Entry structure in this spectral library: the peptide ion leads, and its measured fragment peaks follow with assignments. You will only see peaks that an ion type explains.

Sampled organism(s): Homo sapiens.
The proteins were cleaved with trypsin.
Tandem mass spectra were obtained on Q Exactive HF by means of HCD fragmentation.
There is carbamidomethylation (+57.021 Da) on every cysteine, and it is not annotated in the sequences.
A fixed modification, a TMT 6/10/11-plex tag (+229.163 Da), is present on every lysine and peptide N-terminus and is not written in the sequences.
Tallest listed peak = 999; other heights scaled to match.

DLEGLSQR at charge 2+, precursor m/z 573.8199
112.0872 = 98 immonium R-NH3
157.1084 = 41 y1-H2O+
158.0924 = 188 y1-NH3+
175.1189 = 639 y1+
187.0712 = 43 int EG
201.1234 = 35 int LS
216.0979 = 168 int SQ
230.1702 = 242 cleaved tag
243.1337 = 56 int LE
258.1447 = 34 int GLS
286.1508 = 135 y2-NH3+
300.1552 = 97 int LEG
303.1773 = 77 y2+
345.1967 = 553 b1+
373.1830 = 136 y3-NH3+
390.2092 = 46 y3+
430.2861 = 140 a2+
458.2809 = 232 b2+
503.2931 = 37 y4+
543.2887 = 55 y5-NH3+
559.3294 = 95 a3+
560.3149 = 439 y5+
564.8147 = 61 parent-H2O++
587.3239 = 410 b3+
644.3452 = 999 b4+
689.3577 = 117 y6+
729.4342 = 320 a5+
757.4290 = 291 b5+
784.4290 = 53 y7-H2O+
802.4410 = 569 y7+
816.4661 = 63 a6+
826.4507 = 103 b6-H2O+
844.4608 = 136 b6+
Match confidence: very strong